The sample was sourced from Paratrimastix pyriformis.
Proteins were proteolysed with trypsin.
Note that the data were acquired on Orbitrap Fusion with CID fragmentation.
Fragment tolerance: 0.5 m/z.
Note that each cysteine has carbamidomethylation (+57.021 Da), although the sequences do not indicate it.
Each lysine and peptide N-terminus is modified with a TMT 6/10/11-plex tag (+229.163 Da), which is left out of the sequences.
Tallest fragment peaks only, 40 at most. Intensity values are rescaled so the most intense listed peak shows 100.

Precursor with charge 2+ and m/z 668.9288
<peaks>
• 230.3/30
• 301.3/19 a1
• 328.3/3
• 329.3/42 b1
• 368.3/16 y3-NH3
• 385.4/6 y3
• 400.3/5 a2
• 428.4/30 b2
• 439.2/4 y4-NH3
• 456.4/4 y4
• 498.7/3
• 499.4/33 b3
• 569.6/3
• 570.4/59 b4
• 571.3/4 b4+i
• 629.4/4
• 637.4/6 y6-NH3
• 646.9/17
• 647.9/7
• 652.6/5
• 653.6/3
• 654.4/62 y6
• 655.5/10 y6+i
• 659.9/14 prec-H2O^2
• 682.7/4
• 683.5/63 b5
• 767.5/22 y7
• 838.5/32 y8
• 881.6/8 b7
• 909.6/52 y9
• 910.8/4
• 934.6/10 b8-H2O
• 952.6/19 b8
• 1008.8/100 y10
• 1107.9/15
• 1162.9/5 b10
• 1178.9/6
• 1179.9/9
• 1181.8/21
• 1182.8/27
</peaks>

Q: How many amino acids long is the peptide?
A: 11 amino acid residues.

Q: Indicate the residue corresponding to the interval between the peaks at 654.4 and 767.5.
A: The observed gap, 113.1, agrees with the residue mass of leucine or isoleucine (L/I), 113.1.

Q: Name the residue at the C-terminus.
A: Arginine, i.e. R.

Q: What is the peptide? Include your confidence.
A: VVAALPTAPLR (99%)

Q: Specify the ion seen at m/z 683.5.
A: The ion b5 accounts for m/z 683.5: the first 5 residues (VVAAL), charge 1+.

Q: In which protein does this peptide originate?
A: Ribosome production factor 1 (PAPYR_6219, A0ABQ8UI52), residues 650 to 660.

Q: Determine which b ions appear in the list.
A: b1, b2, b3, b4, b5, b7, b8 and b10.